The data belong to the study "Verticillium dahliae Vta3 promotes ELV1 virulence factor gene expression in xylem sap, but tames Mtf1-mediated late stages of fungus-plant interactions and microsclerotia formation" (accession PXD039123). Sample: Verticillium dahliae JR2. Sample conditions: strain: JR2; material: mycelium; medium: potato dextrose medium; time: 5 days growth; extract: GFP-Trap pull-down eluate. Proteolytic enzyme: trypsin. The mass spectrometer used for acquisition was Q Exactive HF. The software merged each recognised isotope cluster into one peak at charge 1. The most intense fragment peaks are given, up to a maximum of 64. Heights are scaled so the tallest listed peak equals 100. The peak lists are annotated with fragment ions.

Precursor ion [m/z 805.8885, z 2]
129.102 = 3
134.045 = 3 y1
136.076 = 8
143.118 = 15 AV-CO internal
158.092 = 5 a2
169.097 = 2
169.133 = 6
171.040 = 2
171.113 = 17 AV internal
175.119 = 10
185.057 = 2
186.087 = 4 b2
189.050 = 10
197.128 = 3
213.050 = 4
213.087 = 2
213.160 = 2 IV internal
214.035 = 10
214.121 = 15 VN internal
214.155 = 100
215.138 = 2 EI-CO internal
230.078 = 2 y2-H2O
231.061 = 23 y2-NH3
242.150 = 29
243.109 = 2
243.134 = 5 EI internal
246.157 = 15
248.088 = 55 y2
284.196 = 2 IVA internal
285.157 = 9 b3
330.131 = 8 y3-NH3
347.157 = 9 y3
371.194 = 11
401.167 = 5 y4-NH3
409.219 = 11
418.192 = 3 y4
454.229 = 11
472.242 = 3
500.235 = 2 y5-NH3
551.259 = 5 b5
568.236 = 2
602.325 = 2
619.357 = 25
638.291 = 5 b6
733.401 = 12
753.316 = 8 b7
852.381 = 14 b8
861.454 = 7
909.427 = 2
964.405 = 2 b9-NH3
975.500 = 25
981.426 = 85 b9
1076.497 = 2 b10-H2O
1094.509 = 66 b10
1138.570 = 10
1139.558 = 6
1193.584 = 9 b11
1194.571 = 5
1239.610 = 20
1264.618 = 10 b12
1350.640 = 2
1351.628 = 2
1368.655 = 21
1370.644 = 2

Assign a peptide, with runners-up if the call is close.
#1 NAVEHSDVEIVAVND: 0.99

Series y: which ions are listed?
y1, y2, y3 and y4.